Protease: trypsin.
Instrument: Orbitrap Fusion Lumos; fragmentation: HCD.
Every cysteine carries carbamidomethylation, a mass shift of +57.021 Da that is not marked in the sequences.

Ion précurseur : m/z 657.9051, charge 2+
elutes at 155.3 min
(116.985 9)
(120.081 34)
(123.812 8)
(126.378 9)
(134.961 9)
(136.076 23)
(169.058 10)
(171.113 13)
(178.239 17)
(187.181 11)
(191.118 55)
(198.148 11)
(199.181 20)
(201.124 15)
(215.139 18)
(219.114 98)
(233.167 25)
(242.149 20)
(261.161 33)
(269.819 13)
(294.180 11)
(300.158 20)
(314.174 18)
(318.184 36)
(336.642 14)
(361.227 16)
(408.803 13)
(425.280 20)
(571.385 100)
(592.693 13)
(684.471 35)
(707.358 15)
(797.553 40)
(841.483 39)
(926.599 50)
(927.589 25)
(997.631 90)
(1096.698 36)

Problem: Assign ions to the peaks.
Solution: 571.385: y5; 684.471: y6; 797.553: y7; 926.599: y8; 997.631: y9; 1096.698: y10; 219.114: b2; 318.184: b3; 841.483: b8; 191.118: a2; 171.113: VA internal; 215.139: TL internal; 300.158: VAE internal; 314.174: AEL internal; 425.280: LLPT internal; 120.081: immonium F

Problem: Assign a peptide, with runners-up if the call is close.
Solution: AFVAELLPTLLK 0.99